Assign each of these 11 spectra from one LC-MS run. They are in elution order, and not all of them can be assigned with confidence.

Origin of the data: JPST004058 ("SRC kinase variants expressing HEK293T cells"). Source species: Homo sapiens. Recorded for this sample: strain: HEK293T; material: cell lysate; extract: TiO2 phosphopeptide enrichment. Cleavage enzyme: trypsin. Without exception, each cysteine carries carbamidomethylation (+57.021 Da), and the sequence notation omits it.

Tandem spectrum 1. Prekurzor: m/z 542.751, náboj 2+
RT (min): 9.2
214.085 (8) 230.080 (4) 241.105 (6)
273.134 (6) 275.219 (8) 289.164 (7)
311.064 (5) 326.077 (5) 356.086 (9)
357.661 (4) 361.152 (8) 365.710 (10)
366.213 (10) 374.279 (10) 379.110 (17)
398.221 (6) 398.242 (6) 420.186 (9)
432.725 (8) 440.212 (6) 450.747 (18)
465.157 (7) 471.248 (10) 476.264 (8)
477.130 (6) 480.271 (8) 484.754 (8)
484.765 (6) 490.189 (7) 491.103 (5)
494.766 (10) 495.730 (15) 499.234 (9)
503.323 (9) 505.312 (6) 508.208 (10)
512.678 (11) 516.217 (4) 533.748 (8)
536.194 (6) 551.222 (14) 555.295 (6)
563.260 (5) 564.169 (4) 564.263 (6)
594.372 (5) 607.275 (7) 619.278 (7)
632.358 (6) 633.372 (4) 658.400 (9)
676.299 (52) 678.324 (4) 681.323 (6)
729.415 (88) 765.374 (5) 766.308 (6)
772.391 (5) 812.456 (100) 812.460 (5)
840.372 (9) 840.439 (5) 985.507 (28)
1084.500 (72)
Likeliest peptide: SST(ph)PEEVKK (toss-up, 45%); or SS(ph)TPEEVKK (toss-up, 40%); or S(ph)STPEEVKK (long shot, 10%)
Protein match: Cofilin-1 (CFL1, P23528)
Protein's organism: Homo sapiens
Neutral mass: 1083.487 Da
Fragment matches (first sequence):
mz,ion
812.456,y7-H3PO4
729.415,y6
1084.500,precursor
374.279,y3
503.323,y4
356.086,b3
499.234,y8++
533.748,precursor-H2O++
632.358,y5
564.169,b5-H2O

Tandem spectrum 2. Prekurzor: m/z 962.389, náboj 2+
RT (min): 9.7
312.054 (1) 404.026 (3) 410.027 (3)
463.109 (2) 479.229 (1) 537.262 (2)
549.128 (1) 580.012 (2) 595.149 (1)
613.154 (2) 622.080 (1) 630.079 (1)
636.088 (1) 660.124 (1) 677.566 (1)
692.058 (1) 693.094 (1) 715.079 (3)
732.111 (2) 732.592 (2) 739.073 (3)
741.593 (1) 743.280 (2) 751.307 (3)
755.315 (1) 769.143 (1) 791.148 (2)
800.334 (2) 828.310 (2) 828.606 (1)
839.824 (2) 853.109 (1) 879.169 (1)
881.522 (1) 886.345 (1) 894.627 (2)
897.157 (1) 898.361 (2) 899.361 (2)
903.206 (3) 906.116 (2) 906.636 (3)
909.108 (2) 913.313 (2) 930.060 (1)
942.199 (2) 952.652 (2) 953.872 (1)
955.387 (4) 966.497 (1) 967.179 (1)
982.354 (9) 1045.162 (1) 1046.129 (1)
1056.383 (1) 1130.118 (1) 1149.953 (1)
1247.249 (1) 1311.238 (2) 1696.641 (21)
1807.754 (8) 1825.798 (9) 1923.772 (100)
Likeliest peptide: QVPGGGGGGGSGGGGGSGGGGS(ph)GGGR (long shot, 30%); or QVPGGGGGGGSGGGGGS(ph)GGGGSGGGR (long shot, 25%); or none of these (toss-up, 45%)
Neutral mass: 1922.763 Da
Fragment matches (first sequence):
mz,ion
1923.772,precursor
1696.641,y24
982.354,y13-NH3
751.307,y23-H3PO4++
743.280,y21++
898.361,y25++
839.824,y24-H2O++
828.310,y10
953.872,precursor-NH3++
1056.383,y14
479.229,b6-NH3

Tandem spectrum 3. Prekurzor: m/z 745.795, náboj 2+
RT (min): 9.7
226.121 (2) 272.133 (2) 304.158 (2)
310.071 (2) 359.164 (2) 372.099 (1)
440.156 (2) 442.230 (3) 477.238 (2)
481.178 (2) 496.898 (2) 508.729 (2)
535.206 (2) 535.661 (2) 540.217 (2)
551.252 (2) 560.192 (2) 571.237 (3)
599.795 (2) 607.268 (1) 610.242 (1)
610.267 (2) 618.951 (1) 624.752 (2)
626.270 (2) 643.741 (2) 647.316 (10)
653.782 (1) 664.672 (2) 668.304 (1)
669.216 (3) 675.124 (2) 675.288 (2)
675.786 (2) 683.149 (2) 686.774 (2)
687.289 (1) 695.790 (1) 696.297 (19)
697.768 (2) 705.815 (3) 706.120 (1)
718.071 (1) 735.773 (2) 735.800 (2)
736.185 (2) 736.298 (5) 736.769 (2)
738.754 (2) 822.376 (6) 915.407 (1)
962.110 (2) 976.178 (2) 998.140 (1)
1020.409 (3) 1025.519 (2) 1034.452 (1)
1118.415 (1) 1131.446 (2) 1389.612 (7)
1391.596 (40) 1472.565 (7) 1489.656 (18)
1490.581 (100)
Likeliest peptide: AAESET(ph)PGKS(ph)PEK (toss-up, 55%); or AAES(ph)ETPGKS(ph)PEK (long shot, 35%)
Protein match: Ribosomal L1 domain-containing protein 1 (RSL1D1, O76021)
Protein's organism: Homo sapiens
Neutral mass: 1489.575 Da
Fragment matches (first sequence):
mz,ion
1490.581,precursor
822.376,y7
571.237,b6-H3PO4
442.230,y4-H3PO4
669.216,b6
1020.409,b10-H3PO4
540.217,y4
668.304,y5
610.242,y10++
1034.452,y9-H3PO4

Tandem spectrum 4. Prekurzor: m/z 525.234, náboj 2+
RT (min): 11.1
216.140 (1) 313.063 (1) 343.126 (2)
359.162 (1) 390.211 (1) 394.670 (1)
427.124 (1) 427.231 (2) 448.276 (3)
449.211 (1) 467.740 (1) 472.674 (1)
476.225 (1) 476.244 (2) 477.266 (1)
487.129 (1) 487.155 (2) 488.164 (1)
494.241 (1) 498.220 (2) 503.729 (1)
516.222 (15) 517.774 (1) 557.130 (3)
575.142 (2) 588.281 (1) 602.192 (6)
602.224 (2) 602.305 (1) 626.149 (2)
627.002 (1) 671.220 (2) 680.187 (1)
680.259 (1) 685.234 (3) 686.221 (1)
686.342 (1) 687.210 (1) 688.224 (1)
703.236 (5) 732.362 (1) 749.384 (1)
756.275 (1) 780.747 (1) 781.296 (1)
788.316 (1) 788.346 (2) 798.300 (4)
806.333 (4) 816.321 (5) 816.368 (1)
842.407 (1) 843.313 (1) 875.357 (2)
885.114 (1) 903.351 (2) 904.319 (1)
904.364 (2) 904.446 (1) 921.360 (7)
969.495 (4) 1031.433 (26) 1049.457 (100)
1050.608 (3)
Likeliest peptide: KDY(ph)DTLSK (near certain, 99%)
Calculated mass: 1048.4478 Da
Intensity explained: 62%
Cleavages seen: 7 of 7
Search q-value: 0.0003
Protein match: BAR/IMD domain-containing adapter protein 2-like 1 (BAIAP2L1, Q9UHR4)
Protein's organism: Homo sapiens
Neutral mass: 1048.453 Da
Residues the ladder does not order: none
Fragment matches:
mz,ion
1049.457,precursor
516.222,precursor-H2O++
921.360,y7
602.192,b4
816.321,b6
703.236,b5
806.333,y6
798.300,b6-H2O
448.276,y4
575.142,DY(ph)DT internal
903.351,b7
487.155,b3
476.244,precursor-H3PO4++
875.357,a7
394.670,y6-H2O++
788.316,y6-H2O

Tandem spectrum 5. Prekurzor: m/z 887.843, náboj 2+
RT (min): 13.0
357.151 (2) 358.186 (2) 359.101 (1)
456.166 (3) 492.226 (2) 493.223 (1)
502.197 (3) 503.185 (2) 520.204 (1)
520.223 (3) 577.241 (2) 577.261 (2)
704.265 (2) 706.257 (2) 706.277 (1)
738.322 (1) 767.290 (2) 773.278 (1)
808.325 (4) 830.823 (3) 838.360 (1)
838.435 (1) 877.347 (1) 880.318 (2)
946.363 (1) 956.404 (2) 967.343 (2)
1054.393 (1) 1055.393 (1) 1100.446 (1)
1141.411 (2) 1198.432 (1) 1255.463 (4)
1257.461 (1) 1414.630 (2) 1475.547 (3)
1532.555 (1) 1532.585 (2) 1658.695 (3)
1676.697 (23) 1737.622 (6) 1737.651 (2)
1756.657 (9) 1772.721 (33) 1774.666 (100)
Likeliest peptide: NQGGYGGSSSSSSYGS(ph)GR (very likely, 90%)
Calculated mass: 1773.6591 Da
Intensity explained: 61%
Cleavages seen: 12 of 17
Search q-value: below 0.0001
Neutral mass: 1773.671 Da
Residues the ladder does not order: S13-Y14, G15-R18
Fragment matches:
mz,ion
1774.666,precursor
808.325,b9
1255.463,y13
830.823,y17++
1475.547,y15
502.197,b5-H2O
456.166,y4
520.223,b5
706.257,y6
503.185,b5-NH3
967.343,y9
704.265,b8-NH3
357.151,b4
956.404,y10-H3PO4
1141.411,y11
577.241,b6
880.318,y8
358.186,y4-H3PO4
1198.432,y12
1532.555,y16
1100.446,y12-H3PO4
1055.393,y10 13C
877.347,b10-H2O
1054.393,y10

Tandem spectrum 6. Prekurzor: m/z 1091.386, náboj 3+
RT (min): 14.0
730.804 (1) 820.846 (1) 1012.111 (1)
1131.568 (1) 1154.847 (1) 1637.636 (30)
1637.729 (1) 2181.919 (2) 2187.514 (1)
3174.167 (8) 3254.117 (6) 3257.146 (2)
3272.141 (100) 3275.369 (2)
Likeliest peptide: EEEEGQEEEEEEDEGAKS(ph)DQAEEGGS(ph)EK (toss-up, 60%); or none of these (toss-up, 40%)
Neutral mass: 3271.136 Da
Fragment matches:
mz,ion
3272.141,precursor

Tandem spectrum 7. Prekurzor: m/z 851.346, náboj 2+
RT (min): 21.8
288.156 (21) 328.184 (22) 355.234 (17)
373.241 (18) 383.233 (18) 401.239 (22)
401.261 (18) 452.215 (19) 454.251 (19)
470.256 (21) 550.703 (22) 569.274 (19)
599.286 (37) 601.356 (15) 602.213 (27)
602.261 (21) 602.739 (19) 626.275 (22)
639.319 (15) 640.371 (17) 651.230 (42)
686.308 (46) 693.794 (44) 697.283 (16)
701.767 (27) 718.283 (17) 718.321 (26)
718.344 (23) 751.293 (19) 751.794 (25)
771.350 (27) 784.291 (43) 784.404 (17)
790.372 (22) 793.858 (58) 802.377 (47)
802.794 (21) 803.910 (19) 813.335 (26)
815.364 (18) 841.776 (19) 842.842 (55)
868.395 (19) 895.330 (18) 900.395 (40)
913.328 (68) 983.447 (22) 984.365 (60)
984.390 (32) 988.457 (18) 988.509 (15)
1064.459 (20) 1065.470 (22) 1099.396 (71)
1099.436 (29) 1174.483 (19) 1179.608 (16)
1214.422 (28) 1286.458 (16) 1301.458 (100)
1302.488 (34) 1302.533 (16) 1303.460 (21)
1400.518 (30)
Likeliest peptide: SLTVSDDAESS(ph)EPER (very likely, 95%)
Calculated mass: 1700.6778 Da
Intensity explained: 39%
Cleavages seen: 8 of 14
Protein match: Biorientation of chromosomes in cell division protein 1-like 1 (BOD1L1, Q8NFC6)
Protein's organism: Homo sapiens
Neutral mass: 1700.677 Da
Residues the ladder does not order: S1-L2, S10-R15
Fragment matches:
mz,ion
1099.396,y9
913.328,y7
984.365,y8
842.842,precursor-NH3++
686.308,y6-H3PO4
784.291,y6
651.230,y11++
900.395,b9-H2O
1400.518,y12
1214.422,y10
771.350,b8-H2O
718.321,b7
751.794,y13++ 13C
401.239,b4
288.156,TVS internal
470.256,b5-H2O
751.293,y13++
383.233,b4-H2O
895.330,y7-H2O
1302.533,y12-H3PO4

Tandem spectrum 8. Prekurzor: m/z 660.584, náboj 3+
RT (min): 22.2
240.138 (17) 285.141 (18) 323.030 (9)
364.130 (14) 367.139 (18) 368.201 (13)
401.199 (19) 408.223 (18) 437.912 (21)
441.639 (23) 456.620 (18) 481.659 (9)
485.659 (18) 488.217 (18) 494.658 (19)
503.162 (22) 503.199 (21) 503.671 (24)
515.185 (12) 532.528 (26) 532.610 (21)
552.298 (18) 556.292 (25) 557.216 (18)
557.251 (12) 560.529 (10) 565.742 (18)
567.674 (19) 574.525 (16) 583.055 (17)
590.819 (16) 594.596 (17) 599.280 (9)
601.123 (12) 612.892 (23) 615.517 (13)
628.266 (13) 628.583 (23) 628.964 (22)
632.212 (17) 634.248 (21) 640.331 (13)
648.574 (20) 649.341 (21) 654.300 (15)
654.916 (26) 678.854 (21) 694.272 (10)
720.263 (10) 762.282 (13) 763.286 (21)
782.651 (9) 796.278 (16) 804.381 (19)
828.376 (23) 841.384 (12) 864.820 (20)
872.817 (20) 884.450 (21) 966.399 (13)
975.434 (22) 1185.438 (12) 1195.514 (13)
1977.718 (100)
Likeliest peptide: EDEEEDEEEEEQTDPK (toss-up, 60%); or none of these (toss-up, 40%)
Neutral mass: 1978.730 Da
Fragment matches:
mz,ion
654.916,precursor-NH3+++
828.376,y7-H2O
503.162,b4
975.434,y8
488.217,y8++
632.212,b5

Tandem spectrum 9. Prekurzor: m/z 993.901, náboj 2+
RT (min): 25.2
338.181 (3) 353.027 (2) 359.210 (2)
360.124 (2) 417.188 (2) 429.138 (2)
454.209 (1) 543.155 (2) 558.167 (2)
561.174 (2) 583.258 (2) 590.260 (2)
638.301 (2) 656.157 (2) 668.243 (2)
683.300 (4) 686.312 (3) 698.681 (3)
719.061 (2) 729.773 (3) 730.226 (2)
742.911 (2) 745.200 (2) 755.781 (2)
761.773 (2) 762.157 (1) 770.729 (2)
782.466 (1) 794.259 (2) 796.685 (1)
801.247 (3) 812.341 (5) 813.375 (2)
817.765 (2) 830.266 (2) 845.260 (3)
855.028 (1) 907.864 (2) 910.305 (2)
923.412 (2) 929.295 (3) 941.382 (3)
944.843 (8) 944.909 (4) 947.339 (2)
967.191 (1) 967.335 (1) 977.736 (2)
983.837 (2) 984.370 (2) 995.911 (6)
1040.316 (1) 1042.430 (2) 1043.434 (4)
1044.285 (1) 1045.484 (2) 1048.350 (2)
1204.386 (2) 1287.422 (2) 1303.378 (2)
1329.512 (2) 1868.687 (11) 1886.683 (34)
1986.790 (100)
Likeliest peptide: S(ph)GKYDLDFKS(ph)PDDPSR (toss-up, 40%); or SGKY(ph)DLDFKS(ph)PDDPSR (long shot, 15%); or S(ph)GKY(ph)DLDFKSPDDPSR (long shot, 5%); or none of these (toss-up, 40%)
Neutral mass: 1985.787 Da
Fragment matches (first sequence):
mz,ion
1986.790,precursor
944.909,precursor-H3PO4++
686.312,y6
359.210,y3

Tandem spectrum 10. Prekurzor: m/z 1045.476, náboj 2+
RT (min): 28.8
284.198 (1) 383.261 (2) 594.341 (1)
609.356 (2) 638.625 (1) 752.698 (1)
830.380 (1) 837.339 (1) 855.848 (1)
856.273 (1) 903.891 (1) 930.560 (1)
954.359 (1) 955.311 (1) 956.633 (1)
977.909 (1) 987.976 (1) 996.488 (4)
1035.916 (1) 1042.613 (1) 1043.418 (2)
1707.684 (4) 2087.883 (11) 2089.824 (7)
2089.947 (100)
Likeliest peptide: ALVVPEPEPDSDS(ph)NQERK (long shot, 30%); or ALVVPEPEPDS(ph)DSNQERK (long shot, 25%); or none of these (toss-up, 45%)
Neutral mass: 2088.937 Da
Fragment matches (first sequence):
mz,ion
2089.947,precursor
1707.684,y14
996.488,precursor-H3PO4++
383.261,b4
1043.418,y8
609.356,b6
284.198,b3
903.891,y15++

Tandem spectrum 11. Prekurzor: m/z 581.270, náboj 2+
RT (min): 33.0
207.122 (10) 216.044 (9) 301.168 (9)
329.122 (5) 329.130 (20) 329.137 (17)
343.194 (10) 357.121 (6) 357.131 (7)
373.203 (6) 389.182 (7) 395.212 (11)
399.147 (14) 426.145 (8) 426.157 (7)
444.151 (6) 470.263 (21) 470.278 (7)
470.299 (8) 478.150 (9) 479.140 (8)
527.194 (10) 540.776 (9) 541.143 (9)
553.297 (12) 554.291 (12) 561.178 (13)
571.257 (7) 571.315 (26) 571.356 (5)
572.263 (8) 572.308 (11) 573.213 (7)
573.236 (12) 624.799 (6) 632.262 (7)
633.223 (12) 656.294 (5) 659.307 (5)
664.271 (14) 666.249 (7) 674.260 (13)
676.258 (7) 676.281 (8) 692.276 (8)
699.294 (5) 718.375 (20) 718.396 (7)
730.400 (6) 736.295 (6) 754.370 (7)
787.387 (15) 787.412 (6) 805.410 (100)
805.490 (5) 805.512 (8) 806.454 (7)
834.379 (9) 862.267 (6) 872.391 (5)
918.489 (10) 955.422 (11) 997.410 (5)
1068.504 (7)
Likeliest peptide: Y(ph)LSFTPPEK (near certain, 99%)
Calculated mass: 1160.5155 Da
Intensity explained: 48%
Cleavages seen: 6 of 8
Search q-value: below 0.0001
Protein match: Serine/threonine-protein kinase PAK 2 (PAK2, Q13177)
Protein's organism: Homo sapiens
Neutral mass: 1160.525 Da
Residues the ladder does not order: P7-K9
Fragment matches:
mz,ion
805.410,y7
571.315,y5
470.263,y4
718.375,y6
329.130,a2
787.387,y7-H2O
664.271,a5
674.260,b5-H2O
553.297,y5-H2O
554.291,y5-NH3
918.489,y8
216.044,a1
426.145,b3-H2O
572.263,precursor-H2O++
692.276,b5
573.213,b4-H2O
373.203,y3
357.121,b2
444.151,b3
997.410,b8-H2O